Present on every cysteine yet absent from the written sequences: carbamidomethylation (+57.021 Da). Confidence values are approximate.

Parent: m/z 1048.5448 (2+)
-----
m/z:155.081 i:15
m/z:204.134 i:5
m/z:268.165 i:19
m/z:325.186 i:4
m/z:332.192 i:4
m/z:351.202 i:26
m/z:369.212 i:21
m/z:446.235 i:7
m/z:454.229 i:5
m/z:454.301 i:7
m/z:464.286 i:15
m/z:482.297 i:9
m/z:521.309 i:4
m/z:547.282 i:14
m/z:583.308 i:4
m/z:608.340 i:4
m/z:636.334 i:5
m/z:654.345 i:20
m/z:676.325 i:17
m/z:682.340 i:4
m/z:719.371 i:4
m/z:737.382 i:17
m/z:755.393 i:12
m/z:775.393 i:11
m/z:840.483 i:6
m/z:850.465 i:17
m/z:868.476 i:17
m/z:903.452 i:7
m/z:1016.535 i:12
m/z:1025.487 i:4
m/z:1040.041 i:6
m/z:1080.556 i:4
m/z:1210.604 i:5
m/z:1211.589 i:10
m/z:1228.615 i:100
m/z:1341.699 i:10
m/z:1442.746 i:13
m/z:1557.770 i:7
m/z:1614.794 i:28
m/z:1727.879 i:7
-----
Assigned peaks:
  155.08 b2
  204.13 y2
  268.17 b3
  332.19 y3
  351.20 b4-H2O
  369.21 b4
  446.24 y4
  454.23 int PDLQ
  454.30 a5
  464.29 b5-H2O
  482.30 b5
  521.31 b6-H2O
  547.28 y5
  636.33 b7-H2O
  654.35 b7
  676.33 y6
  682.34 int PDLQVE
  737.38 b8-H2O
  755.39 b8
  775.39 y7
  840.48 a9
  850.47 b9-H2O
  868.48 b9
  903.45 y8
  1016.54 y9
  1040.04 precursor-NH3 2+
  1080.56 b11
  1210.60 y11-H2O
  1211.59 y11-NH3
  1228.62 y11
  1341.70 y12
  1442.75 y13
  1557.77 y14
  1614.79 y15
  1727.88 y16
Matches: {"PGLTIGDTIPDLQVETNQGK": 0.80, "PGITIGDTIPDLQVETNQGK": 0.20}
Measured neutral mass: 2095.075 Da

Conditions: Experimental condition: organism: Glycine max; material: soybean protein isolate; extract: alkaline extraction, acid precipitation, soluble at pH 7.2, ultrafiltration 3 kDa. Digestion enzyme: trypsin. Mass spectrometer: Orbitrap Exploris 480. Fragmentation method: HCD.